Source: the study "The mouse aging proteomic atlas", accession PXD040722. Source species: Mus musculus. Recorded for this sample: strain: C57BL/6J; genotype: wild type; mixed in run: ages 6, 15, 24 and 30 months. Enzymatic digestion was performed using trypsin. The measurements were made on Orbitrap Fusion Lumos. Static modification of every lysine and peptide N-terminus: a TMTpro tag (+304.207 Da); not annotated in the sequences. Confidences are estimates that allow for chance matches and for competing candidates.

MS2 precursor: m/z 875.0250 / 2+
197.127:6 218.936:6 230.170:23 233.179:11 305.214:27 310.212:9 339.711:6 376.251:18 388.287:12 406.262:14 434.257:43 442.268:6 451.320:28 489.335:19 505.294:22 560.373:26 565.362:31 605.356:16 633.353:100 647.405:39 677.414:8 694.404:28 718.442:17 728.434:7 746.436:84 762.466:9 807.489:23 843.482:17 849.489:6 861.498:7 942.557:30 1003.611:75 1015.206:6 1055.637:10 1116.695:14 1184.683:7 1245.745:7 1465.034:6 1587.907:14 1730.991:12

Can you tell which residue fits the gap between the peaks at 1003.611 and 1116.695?
The interval measures 113.084 and matches leucine or isoleucine (L/I), residue mass 113.084.

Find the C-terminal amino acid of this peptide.
Lysine, i.e. K.

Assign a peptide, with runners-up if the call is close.
EAQLPVIENK
Assignment confidence: firm, 99%

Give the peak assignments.
451.320: y1; 565.362: y2; 694.404: y3; 807.489: y4; 1003.611: y6; 1116.695: y7; 434.257: b1; 505.294: b2; 633.353: b3; 746.436: b4; 843.482: b5; 942.557: b6; 1055.637: b7; 1184.683: b8; 406.262: a1; 605.356: a3; 718.442: a4; 197.127: PV internal; 310.212: LPV internal; 305.214: tag ion